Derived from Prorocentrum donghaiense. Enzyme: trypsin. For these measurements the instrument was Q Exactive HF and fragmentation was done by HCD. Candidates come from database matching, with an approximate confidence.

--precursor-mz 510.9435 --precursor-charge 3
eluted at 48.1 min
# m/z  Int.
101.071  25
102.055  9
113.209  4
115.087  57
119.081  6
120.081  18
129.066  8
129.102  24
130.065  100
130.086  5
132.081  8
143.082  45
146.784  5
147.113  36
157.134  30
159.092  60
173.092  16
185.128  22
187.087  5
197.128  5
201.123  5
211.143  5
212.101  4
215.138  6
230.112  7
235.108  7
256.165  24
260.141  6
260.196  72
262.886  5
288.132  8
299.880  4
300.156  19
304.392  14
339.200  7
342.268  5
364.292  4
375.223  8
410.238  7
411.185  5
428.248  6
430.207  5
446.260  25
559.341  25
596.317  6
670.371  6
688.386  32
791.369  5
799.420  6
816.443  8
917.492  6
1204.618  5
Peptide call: AAIATWTQEIADLK
Confidence: confident, 99%
Competing matches: none
PTMs: none; Formula: C69H111N17O22; Theoretical neutral mass: 1529.8090 Da; Explained intensity: 72%
Assigned peaks: 101.071 Imm-Q | 102.055 Imm-E | 115.087 a2 | 129.102 y1-H2O | 130.086 y1-NH3 | 143.082 b2 | 147.113 y1 | 157.134 int(AI-CO) | 159.092 Imm-W | 173.092 int(AT) | 185.128 int(AI) | 212.101 int(TQ-H2O) | 230.112 int(TQ) | 256.165 b3 | 260.141 int(TW-CO) | 260.196 y2 | 288.132 int(TW) | 300.156 int(IAD) | 375.223 y3 | 410.238 b5-H2O | 428.248 b5 | 446.260 y4 | 559.341 y5 | 596.317 b6-H2O | 670.371 y6-H2O | 688.386 y6 | 799.420 y7-NH3 | 816.443 y7 | 917.492 y8 | 1204.618 y10